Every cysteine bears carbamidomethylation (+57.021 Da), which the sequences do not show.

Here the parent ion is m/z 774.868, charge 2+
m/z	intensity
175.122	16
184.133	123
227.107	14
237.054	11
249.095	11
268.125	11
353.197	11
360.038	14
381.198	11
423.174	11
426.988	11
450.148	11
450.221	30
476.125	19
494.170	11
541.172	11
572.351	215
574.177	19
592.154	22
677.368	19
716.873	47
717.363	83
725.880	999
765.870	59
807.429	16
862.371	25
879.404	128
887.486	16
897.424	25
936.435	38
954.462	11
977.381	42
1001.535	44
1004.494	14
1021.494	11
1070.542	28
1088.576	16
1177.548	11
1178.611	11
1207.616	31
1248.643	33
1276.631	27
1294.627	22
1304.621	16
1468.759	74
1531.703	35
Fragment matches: [(572.351, "y5"), (887.486, "y8"), (1001.535, "y9"), (381.198, "b3"), (977.381, "b8"), (1207.616, "y11-H3PO4"), (450.221, "b4-H3PO4"), (879.404, "b8-H3PO4"), (1276.631, "b12-H3PO4"), (725.880, "parent-H3PO4^2")]
Ranking:
* RSHS[+79.9663]NISDGIQVR - 95%
Modifications: phosphorylation on S4; Formula: C59H102N23O24P; Monoisotopic mass: 1547.7206 Da; Explained intensity: 63%; Cleavages seen: 4 of 12; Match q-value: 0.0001; Observed mass: 1547.721 Da

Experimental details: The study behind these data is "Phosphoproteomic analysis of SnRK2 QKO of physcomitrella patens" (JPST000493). Sample conditions: organism: Physcomitrella patens. Cleavage enzyme: trypsin. Instrument: TripleTOF 5600.